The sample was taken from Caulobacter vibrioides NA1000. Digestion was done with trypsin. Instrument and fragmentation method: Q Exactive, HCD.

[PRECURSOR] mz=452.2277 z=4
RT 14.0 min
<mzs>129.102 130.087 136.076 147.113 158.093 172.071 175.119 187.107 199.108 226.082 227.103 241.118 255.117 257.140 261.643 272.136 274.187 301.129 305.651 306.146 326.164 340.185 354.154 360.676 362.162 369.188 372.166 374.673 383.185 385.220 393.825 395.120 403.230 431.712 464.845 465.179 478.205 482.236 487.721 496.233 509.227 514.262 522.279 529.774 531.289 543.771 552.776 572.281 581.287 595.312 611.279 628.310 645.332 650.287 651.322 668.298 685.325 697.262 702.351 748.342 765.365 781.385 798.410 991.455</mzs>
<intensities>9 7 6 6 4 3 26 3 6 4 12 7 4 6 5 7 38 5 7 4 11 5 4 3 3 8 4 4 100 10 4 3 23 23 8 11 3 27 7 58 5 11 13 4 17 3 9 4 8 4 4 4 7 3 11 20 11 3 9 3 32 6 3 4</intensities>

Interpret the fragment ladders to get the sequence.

The precursor at m/z 452.2277, charge 4+, has a neutral mass of 1804.882 Da.

y fragments, read from the C-terminus, starting with one water and one proton (19.018):
y1 175.119: +156.101 = R
y2 274.187: +99.068 = V
y3 403.230: +129.043 = E
y4 531.289: +128.059 = Q
y5 645.332: +114.043 = N
y6 702.351: +57.019 = G
From the last y ion to the whole peptide (MH+): 1103.54 = an unassigned stretch

With a proton (1.007) as the starting point, the b ladder from the N-terminus reads:
b2 272.136: +271.129 = a gap (could be D + R, in either order)
b3 385.220: +113.084 = L/I
b4 522.279: +137.059 = H
b5 651.322: +129.043 = E
b6 765.365: +114.043 = N
b8 991.455: +226.090 = a gap (could be E + P, in either order)

Joining the ladders at b 991.455 and y 702.351: 113.09 = L/I

That gives [271.129]LHEN[226.090]LGNQEVR; these steps do not settle the rest. Read L as L or I.

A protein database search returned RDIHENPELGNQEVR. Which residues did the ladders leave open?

The gap of 271.129 is RD, calculated 271.128.
The gap of 226.090 is PE, calculated 226.095.
Peptide mass: 1804.882 Da (calculated).

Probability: 99%
Fragment ions:
158.093 → y1-NH3
172.071 → int GN
175.119 → y1
199.108 → int PE-CO
227.103 → int PE
257.140 → y4-H2O²⁺
261.643 → b4²⁺
272.136 → b2
274.187 → y2
326.164 → b5²⁺
340.185 → int PEL
374.673 → b6-NH3²⁺
383.185 → b6²⁺
385.220 → b3
403.230 → y3
431.712 → b7²⁺
478.205 → int HENP
487.721 → b8-NH3²⁺
496.233 → b8²⁺
514.262 → y4-NH3
522.279 → b4
531.289 → y4
543.771 → b9-H2O²⁺
552.776 → b9²⁺
572.281 → b10-H2O²⁺
581.287 → b10²⁺
628.310 → y5-NH3
645.332 → y5
651.322 → b5
685.325 → y6-NH3
702.351 → y6
748.342 → b6-NH3
765.365 → b6
798.410 → y7-NH3
991.455 → b8